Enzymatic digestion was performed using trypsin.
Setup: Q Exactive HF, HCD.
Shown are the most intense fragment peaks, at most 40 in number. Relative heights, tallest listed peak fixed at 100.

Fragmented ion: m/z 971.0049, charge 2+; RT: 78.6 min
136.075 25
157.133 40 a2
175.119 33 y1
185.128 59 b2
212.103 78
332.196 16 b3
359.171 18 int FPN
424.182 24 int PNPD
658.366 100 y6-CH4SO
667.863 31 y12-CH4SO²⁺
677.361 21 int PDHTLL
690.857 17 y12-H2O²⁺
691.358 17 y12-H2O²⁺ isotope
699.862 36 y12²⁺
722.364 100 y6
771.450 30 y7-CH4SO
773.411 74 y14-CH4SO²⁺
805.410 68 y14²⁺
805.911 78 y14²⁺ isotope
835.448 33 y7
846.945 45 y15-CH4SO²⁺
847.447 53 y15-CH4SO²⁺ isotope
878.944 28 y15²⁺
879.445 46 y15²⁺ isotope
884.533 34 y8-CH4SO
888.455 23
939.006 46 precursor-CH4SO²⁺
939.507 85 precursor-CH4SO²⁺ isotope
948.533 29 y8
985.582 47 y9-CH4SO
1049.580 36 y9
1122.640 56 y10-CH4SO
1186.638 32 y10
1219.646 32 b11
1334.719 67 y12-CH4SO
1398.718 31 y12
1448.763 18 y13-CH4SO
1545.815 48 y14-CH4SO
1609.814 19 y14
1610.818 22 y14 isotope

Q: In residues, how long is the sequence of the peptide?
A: It contains 17 residues.

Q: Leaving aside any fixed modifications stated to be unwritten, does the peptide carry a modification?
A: Yes. Modification list: oxidation on M14.

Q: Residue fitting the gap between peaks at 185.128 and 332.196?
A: Measured gap 147.068 versus residue mass 147.068: a match to phenylalanine (F).

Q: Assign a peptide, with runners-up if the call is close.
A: AIFPNPDHTLLPGM(ox)FVR (near certain, 98%)

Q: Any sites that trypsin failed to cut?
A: No missed sites.

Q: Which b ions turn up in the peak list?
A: b2, b3 and b11.